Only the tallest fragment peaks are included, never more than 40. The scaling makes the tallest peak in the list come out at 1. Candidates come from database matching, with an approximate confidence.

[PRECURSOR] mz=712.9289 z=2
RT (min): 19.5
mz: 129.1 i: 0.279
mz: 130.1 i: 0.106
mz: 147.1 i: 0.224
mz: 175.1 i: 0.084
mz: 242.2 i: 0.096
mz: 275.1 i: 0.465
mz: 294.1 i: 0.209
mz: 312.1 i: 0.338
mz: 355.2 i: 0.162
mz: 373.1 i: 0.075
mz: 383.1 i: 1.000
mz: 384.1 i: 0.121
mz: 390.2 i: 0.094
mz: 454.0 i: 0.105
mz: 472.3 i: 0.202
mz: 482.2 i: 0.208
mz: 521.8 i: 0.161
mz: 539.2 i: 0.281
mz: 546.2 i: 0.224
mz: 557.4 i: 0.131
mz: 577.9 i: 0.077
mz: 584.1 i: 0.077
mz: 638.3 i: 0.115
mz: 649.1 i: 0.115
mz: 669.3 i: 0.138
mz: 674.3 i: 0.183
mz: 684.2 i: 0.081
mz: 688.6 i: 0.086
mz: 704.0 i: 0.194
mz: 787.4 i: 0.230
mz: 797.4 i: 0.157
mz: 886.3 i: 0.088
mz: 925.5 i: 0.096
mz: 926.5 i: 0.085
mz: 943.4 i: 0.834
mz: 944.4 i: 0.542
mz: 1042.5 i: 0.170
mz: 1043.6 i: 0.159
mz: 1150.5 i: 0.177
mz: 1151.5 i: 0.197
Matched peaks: 147.1 is y1, 275.1 is y2, 390.2 is y3, 546.2 is y5, 674.3 is y6, 787.4 is y7, 886.3 is y8, 943.4 is y9, 472.3 is y9++, 1042.5 is y10, 521.8 is y10++, 557.4 is y11++, 312.1 is b3, 383.1 is b4, 482.2 is b5, 539.2 is b6, 638.3 is b7, 1150.5 is b12, 373.1 is y3-NH3, 925.5 is y9-H2O, 294.1 is b3-H2O, 704.0 is prec-H2O++, 384.1 is b4 iso1, 944.4 is y9 iso1
Putative peptide: [-17.0265]-QTVAVGVIKGVDKK
Conf.: 0.99
Modified residues: cyclisation to pyroglutamate on the N-terminus | Elemental formula: C64H113N17O19 | Monoisotopic mass: 1423.8399 Da | Mass error: +2.4 ppm | Bonds covered: 10 of 13 | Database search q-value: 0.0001 | Precursor neutral mass: 1423.843 Da

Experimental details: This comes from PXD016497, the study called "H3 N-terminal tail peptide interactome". In terms of species, the sample is from Xenopus laevis. Sample conditions: material: egg extract; extract: biotinylated H3.3 N-terminal tail peptide pull-down, streptavidin beads. The sample was digested using trypsin. Peptides were fragmented with HCD and the spectra were recorded on Orbitrap Fusion. Fragments were measured at unit resolution, so match them within 0.5 m/z.